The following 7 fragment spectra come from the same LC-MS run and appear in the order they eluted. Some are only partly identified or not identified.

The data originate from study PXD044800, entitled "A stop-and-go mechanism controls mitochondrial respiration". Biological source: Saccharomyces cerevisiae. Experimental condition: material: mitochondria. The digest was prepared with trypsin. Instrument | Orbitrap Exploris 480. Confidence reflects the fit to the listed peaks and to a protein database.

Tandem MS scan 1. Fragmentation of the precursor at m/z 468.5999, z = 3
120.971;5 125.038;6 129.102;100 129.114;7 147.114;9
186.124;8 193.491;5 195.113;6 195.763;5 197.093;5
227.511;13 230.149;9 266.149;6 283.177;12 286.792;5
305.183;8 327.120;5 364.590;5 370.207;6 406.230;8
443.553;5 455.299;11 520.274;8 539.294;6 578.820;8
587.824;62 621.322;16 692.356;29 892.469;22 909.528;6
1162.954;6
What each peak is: y1 +K = 147.114, y3 +GT = 305.183, y4 +T = 406.230, y5 +N = 520.274, y6 +T = 621.322, y7 +A = 692.356, y9 +SI = 892.469, y10^2 +K(cam) = 539.294, y11^2 +P = 587.824, b2 +TK = 230.149, b11^2 = 578.820, y1-H2O = 129.102, int(PK(cam)) = 283.177, int(PK(cam)S) = 370.207
Call: TKPK(cam)SIATNTGTK
Estimated probability: 75%

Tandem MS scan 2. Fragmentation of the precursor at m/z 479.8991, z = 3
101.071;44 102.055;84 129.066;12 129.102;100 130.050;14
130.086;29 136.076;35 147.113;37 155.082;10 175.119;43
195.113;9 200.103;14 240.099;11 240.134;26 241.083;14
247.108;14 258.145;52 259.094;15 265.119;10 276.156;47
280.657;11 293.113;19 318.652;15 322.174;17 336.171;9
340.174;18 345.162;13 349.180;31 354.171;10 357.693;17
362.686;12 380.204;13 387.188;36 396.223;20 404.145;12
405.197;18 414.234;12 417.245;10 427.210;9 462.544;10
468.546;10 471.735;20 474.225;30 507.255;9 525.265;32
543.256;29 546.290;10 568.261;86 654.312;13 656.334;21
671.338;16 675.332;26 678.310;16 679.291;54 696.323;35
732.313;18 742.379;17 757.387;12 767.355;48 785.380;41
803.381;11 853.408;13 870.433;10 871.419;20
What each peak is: y1 +K = 147.113, y2 +E = 276.156, y3 +E = 405.197, y4 +Y = 568.261, y5 +Q = 696.323, y6 +A = 767.355, b3 +K(fo)KE = 414.234, b5 +EQ = 671.338, b5^2 = 336.171, b6 +A = 742.379, b7 +Q = 870.433, y1-NH3 = 130.086, y2-H2O = 258.145, y3-H2O = 387.188, y5-H2O = 678.310, y5-NH3 = 679.291, b3-H2O = 396.223, b4-H2O = 525.265, b5-NH3 = 654.312, b6-H2O^2 = 362.686, b7-NH3 = 853.408, b7-NH3^2 = 427.210, a1 = 129.102, prec-NH3^3 = 474.225, int(QA) = 200.103, int(EE-H2O) = 241.083, int(EE) = 259.094, int(YE-CO) = 265.119, int(YE) = 293.113, imm. Q = 101.071, imm. E = 102.055, imm. Y = 136.076
Call: K(fo)KEEQAQYEEK
Estimated probability: 65%
Could also be: KK(fo)EEQAQYEEK (15%); (fo)-KKEEQAQYEEK (10%)
Protein match: ATP synthase subunit e, mitochondrial (TIM11, P81449)

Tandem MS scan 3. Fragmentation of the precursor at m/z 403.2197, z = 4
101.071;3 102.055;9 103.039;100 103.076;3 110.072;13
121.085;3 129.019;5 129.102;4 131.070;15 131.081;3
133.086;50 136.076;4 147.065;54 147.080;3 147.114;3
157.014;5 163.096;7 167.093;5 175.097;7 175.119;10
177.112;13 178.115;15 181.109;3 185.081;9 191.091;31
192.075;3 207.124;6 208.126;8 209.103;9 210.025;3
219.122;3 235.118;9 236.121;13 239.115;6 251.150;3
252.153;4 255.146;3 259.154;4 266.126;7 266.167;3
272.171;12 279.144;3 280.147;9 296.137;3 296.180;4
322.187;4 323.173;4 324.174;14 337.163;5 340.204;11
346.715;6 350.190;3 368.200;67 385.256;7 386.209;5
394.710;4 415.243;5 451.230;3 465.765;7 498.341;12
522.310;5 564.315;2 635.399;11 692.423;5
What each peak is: y1 +R = 175.119, y2 +P = 272.171, y3 +L = 385.256, y4 +L = 498.341, y5 +H(cam) = 692.423, y5^2 = 346.715, y6^2 +H = 415.243, y7^2 +T = 465.765, y8^2 +L = 522.310, b2 +AH = 209.103, b3 +Q = 337.163, y2-NH3 = 255.146, b2-H2O = 191.091, a2 = 181.109, imm. Q = 101.071, imm. E = 102.055, imm. H = 110.072
Call: AHQTELTHH(cam)LLPR
Estimated probability: 65%
Could also be: AHQTELTH(cam)HLLPR (10%)

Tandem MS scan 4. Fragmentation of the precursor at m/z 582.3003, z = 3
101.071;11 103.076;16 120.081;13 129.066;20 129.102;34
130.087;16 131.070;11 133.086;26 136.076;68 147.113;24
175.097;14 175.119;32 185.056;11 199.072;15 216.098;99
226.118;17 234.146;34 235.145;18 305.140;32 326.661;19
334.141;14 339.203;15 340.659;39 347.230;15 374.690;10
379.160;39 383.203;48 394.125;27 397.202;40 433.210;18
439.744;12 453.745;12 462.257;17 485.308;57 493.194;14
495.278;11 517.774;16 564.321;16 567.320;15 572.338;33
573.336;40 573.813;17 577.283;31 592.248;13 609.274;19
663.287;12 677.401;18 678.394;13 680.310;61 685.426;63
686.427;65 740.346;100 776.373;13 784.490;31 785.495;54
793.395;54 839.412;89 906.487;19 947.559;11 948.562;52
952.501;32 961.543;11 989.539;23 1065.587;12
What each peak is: y1 +K = 147.113, y2 +S = 234.146, y3 +L = 347.230, y4 +D = 462.257, y5 +D = 577.283, y6 +Y = 740.346, y7 +V = 839.412, y8 +I = 952.501, y9 +L = 1065.587, b5 = 609.274, b5^2 = 305.140, b6 +A = 680.310, b6^2 = 340.659, b7 +L = 793.395, b7^2 = 397.202, b8 +I = 906.487, b8^2 = 453.745, y1-H2O = 129.102, y1-NH3 = 130.087, b5-NH3 = 592.248, b6-NH3 = 663.287, b7-NH3 = 776.373, int(YDD) = 394.125, int(VYDD) = 493.194, imm. Y = 136.076
Call: DNGK(cam)HALIVYDDLSK
Estimated probability: 30%
Could also be: (cam)-DNGKHALIVYDDLSK (20%); DNGKH(cam)ALIVYDDLSK (15%); D(cam)NGKHALIVYDDLSK (5%)

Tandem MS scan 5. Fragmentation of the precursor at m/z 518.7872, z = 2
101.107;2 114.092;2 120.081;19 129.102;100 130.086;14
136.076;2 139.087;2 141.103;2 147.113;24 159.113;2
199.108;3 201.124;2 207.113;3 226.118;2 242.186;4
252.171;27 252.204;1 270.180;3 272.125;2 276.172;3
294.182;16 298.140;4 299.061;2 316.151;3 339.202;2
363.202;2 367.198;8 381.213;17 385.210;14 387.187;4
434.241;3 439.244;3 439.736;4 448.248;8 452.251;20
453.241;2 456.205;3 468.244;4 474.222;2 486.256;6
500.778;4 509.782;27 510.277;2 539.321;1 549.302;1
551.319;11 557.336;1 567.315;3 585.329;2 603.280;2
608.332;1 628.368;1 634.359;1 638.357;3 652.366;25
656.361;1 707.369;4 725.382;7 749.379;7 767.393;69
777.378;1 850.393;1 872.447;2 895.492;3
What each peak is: y1 +K = 147.113, y2 +F = 294.182, y3 +S = 381.213, y4 +A = 452.251, y5 +V = 551.319, y6 +T = 652.366, y7 +D = 767.393, y8 +K = 895.492, y8^2 = 448.248, b2 +(fo)-LK = 270.180, b3 +D = 385.210, b4 +T = 486.256, b5 +V = 585.329, b6 +A = 656.361, y1-H2O = 129.102, y1-NH3 = 130.086, y2-H2O = 276.172, y3-H2O = 363.202, y4-H2O = 434.241, y6-H2O = 634.359, y7-H2O = 749.379, y8-H2O^2 = 439.244, y8-NH3^2 = 439.736, b2-H2O = 252.171, b3-H2O = 367.198, b4-H2O = 468.244, b5-H2O = 567.315, b6-H2O = 638.357, b7-H2O = 725.382, b8-H2O = 872.447, a1 = 114.092, a2 = 242.186, a6 = 628.368, prec-H2O^2 = 509.782, prec-NH3^2 = 510.277, int(TV) = 201.124, int(DTV-H2O) = 298.140, int(DTV) = 316.151, int(DTVA) = 387.187, imm. K = 101.107, imm. F = 120.081
Call: (fo)-LKDTVASFK
Estimated probability: 90%
PTMs: formylation on the N-terminus | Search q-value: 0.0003 | Protein match: ATP synthase subunit beta, mitochondrial (ATP2, P00830) | Stretches of unproven order: none

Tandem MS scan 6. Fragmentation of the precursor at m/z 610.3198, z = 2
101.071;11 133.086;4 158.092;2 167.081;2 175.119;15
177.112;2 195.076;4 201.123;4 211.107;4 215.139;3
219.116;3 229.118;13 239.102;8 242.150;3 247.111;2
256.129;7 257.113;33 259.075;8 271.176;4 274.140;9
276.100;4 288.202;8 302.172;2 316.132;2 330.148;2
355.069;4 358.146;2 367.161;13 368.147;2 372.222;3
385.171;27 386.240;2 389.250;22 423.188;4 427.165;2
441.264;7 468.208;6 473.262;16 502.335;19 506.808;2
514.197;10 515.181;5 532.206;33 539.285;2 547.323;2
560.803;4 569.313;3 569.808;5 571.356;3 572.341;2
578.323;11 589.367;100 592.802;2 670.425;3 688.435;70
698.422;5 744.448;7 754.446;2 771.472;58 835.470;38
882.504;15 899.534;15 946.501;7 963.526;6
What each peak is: y1 +R = 175.119, y2 +L = 288.202, y3 +T = 389.250, y4 +L = 502.335, y5 +S = 589.367, y6 +V = 688.435, y7 +M(ox) = 835.470, y8 +Q = 963.526, b2 +(fo)-DL = 257.113, b3 +Q = 385.171, b4 +M(ox) = 532.206, y1-NH3 = 158.092, y2-NH3 = 271.176, y3-NH3 = 372.222, y5-H2O = 571.356, y5-NH3 = 572.341, y6-H2O = 670.425, y7-CH4SO = 771.472, y8-CH4SO = 899.534, y8-NH3 = 946.501, y8-H2O^2 = 473.262, b2-H2O = 239.102, b3-H2O = 367.161, b3-NH3 = 368.147, b4-CH4SO = 468.208, b4-H2O = 514.197, b4-NH3 = 515.181, a2 = 229.118, prec-CH4SO^2 = 578.323, int(SL) = 201.123, int(LT) = 215.139, int(M(ox)V-CO) = 219.116, int(LQ) = 242.150, int(M(ox)V) = 247.111, int(QM(ox)) = 276.100, int(SLT) = 302.172, imm. Q = 101.071
Call: (fo)-DLQM(ox)VSLTLR
Estimated probability: 50%

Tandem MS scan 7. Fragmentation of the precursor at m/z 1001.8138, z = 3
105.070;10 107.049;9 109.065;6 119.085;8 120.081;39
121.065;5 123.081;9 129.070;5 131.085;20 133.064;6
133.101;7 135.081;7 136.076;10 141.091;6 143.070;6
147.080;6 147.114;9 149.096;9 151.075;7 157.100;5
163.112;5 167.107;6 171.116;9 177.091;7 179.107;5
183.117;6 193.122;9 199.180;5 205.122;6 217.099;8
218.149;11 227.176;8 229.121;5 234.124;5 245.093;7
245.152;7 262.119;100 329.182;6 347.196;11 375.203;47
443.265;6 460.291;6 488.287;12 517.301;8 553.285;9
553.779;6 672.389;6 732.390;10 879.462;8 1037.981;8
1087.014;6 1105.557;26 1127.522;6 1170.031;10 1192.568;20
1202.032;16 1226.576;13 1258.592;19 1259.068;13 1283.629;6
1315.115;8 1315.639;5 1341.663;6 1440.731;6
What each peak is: y1 +K = 147.114, y2 +A = 218.149, y3 +E = 347.196, y5 +AV = 517.301, y7 +TN = 732.390, y8 +F = 879.462, y10 +PE = 1105.557, y10^2 = 553.285, y11 +S = 1192.568, y21^2 = 1202.032, y22^2 +L = 1258.592, y23^2 +L = 1315.115, b2 +FN = 262.119, b3 +I = 375.203, b4 +L = 488.287, y3-H2O = 329.182, y22-CH4SO^2 = 1226.576, b2-NH3 = 245.093, a2 = 234.124, a4 = 460.291, int(IL-CO) = 199.180, int(IL) = 227.176, imm. F = 120.081, imm. Y = 136.076
Call: FNILLDDVSITYM(ox)TFSPEFTNAVEAK, carrying a sodium ion in place of a proton (+21.982 Da) at an undetermined site
Estimated probability: 40%